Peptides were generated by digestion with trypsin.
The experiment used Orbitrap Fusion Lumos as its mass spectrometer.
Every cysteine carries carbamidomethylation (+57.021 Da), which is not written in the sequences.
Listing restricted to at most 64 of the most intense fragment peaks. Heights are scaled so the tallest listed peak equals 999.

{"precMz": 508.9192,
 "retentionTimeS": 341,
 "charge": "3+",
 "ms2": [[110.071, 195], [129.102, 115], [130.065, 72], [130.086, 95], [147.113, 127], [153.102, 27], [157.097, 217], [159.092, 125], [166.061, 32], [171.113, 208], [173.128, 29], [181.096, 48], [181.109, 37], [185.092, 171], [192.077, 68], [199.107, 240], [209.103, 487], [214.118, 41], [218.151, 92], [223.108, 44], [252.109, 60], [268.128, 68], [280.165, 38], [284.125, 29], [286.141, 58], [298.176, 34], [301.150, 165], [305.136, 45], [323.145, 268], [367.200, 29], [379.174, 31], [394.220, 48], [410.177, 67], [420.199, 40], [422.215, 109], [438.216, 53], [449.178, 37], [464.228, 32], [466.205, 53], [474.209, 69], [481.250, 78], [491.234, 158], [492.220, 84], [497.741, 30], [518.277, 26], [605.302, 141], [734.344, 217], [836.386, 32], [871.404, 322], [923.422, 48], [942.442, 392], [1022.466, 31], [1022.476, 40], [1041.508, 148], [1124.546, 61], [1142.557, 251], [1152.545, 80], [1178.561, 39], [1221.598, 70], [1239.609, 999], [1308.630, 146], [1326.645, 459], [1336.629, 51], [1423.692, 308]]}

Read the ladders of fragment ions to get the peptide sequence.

The precursor appears at m/z 508.9192 with charge 3+; its neutral mass is 1523.736 Da.

y series, C-terminal residue first, counted from water plus a proton (19.018):
y1 147.113: +128.095 = K
y2 218.151: +71.038 = A
y? 605.302: +387.151 = a gap of unknown composition
y? 734.344: +129.042 = E
y? 871.404: +137.060 = H
y? 942.442: +71.038 = A
y? 1041.508: +99.066 = V
y? 1142.557: +101.049 = T
y? 1239.609: +97.052 = P
y? 1326.645: +87.036 = S
y? 1423.692: +97.047 = P
Difference between MH+ and the last y ion: 101.05 = T

Take a proton (1.007) as the start and read the b series from the N-terminus:
b2 199.107: +198.100 = tentatively P + T, order unknown
b3 286.141: +87.034 = S

Putting the steps together: TPSPTVAHE[gap 387.151]AK. This is not a full sequence.

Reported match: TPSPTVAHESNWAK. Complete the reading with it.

Gap 387.151 -> SNW (387.154)
Total: 1523.737 Da calculated, 1523.736 Da from the precursor.

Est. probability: 99%
Assigned peaks: y1 at 147.113, y2 at 218.151, y5 at 605.302, y6 at 734.344, y7 at 871.404, y8 at 942.442, y9 at 1041.508, y10 at 1142.557, y11 at 1239.609, y12 at 1326.645, y13 at 1423.692, b2 at 199.107, b3 at 286.141, y1-H2O at 129.102, y1-NH3 at 130.086, y10-H2O at 1124.546, y11-H2O at 1221.598, y12-H2O at 1308.630, b2-H2O at 181.096, b3-H2O at 268.128, a2 at 171.113, internal-PS-CO at 157.097, internal-AH-CO at 181.109, internal-PS at 185.092, internal-AH at 209.103, internal-PTV-H2O at 280.165, internal-PTV at 298.176, imm H at 110.071, imm W at 159.092